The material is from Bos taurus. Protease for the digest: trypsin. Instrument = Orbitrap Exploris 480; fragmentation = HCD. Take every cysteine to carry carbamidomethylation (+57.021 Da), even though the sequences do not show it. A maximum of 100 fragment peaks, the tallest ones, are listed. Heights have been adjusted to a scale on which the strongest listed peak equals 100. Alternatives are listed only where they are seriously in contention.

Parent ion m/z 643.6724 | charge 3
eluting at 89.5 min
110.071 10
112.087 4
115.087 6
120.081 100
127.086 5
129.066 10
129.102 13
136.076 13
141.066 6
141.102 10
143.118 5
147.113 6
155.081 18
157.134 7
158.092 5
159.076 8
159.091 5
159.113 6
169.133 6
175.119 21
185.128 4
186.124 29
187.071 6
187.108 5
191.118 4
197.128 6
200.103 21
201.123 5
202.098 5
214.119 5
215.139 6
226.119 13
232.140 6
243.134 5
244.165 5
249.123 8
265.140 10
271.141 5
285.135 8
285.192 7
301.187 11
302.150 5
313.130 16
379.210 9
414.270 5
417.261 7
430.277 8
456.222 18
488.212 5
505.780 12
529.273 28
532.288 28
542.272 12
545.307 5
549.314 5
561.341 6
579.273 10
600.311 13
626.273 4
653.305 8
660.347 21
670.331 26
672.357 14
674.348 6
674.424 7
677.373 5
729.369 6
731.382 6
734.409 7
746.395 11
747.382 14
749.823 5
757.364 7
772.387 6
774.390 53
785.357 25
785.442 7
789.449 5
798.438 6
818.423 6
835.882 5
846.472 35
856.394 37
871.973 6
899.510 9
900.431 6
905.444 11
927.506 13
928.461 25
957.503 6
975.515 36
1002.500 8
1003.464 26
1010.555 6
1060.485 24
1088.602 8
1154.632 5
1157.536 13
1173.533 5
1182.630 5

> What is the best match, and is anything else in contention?
ADFQLRPVPSAFAPQER
Estimated confidence: 0.99
Lower-ranked matches: none

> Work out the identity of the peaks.
112.087 imm. R-NH3
120.081 imm. F
158.092 y1-NH3
159.076 a2
175.119 y1
187.071 b2
265.140 y4++
529.273 y4
600.311 y5
729.369 y6-H2O
731.382 b6
734.409 y13++
747.382 y6
798.438 y14++
818.423 y7
871.973 y15++
899.510 a8
905.444 y8
927.506 b8
1002.500 y9
1154.632 a11
1182.630 b11

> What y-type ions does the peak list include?
y1, y4, y5, y6, y7, y8, y9, y13, y14 and y15.